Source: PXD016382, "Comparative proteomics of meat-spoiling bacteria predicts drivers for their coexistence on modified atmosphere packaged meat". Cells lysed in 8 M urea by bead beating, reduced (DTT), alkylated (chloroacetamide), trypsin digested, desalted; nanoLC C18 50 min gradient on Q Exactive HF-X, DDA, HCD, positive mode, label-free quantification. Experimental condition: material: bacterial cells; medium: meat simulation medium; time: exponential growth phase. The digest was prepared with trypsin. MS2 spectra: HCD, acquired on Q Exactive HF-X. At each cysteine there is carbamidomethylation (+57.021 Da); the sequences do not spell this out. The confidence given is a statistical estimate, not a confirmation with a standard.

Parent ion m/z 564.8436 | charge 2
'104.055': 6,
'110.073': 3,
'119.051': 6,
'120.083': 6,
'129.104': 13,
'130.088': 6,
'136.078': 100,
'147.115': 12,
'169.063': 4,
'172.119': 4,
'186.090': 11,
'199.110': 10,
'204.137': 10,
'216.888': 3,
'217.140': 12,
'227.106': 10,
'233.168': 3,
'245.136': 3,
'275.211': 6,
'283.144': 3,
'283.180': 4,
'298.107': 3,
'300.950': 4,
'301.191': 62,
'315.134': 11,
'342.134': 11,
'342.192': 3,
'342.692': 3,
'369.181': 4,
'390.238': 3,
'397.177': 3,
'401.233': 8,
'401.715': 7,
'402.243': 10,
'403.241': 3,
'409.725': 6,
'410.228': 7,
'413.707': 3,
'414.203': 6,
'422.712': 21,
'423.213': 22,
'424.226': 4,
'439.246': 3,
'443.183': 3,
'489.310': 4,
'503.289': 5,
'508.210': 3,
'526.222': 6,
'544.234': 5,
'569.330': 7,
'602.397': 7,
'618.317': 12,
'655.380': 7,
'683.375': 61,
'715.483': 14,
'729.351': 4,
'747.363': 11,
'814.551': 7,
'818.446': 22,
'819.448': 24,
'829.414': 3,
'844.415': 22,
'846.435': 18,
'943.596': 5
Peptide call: ANEVILVDKK
Confidence: highly likely
Chemical formula: C50H89N13O16; Calculated monoisotopic mass: 1127.6550 Da; Bond coverage: 8 of 9; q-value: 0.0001; Protein: Ribonuclease HIII (rnhC, A0AAW9K1T3); Position in protein: 2-11
Assigned peaks:
'104.055': 6 <?>,
'110.073': 3 <?>,
'119.051': 6 <?>,
'120.083': 6 <?>,
'129.104': 13 <y1-H2O>,
'130.088': 6 <y1-NH3>,
'136.078': 100 <?>,
'147.115': 12 <y1>,
'169.063': 4 <b2-NH3>,
'172.119': 4 <?>,
'186.090': 11 <b2>,
'199.110': 10 <?>,
'204.137': 10 <?>,
'216.888': 3 <?>,
'217.140': 12 <?>,
'227.106': 10 <?>,
'233.168': 3 <?>,
'245.136': 3 <?>,
'275.211': 6 <y2>,
'283.144': 3 <?>,
'283.180': 4 <?>,
'298.107': 3 <b3-NH3>,
'300.950': 4 <?>,
'301.191': 62 <?>,
'315.134': 11 <b3>,
'342.134': 11 <?>,
'342.192': 3 <?>,
'342.692': 3 <?>,
'369.181': 4 <?>,
'390.238': 3 <y3>,
'397.177': 3 <b4-NH3>,
'401.233': 8 <?>,
'401.715': 7 <?>,
'402.243': 10 <?>,
'403.241': 3 <?>,
'409.725': 6 <?>,
'410.228': 7 <?>,
'413.707': 3 <?>,
'414.203': 6 <b4>,
'422.712': 21 <?>,
'423.213': 22 <?>,
'424.226': 4 <?>,
'439.246': 3 <?>,
'443.183': 3 <?>,
'489.310': 4 <y4>,
'503.289': 5 <?>,
'508.210': 3 <?>,
'526.222': 6 <?>,
'544.234': 5 <?>,
'569.330': 7 <?>,
'602.397': 7 <y5>,
'618.317': 12 <?>,
'655.380': 7 <?>,
'683.375': 61 <?>,
'715.483': 14 <y6>,
'729.351': 4 <?>,
'747.363': 11 <?>,
'814.551': 7 <y7>,
'818.446': 22 <?>,
'819.448': 24 <?>,
'829.414': 3 <?>,
'844.415': 22 <?>,
'846.435': 18 <?>,
'943.596': 5 <y8>
Further peaks fit a co-eluting peptide: MIRPANYPEDTTPGK, 3+, precursor 563.96. Ions: y2 (204.137), b2 (245.136), y3 (301.191), y4 (402.243), y5 (503.289), b5 (569.330), y6 (618.317), b6 (683.375), y7 (747.363), y8 (844.415), b7 (846.435)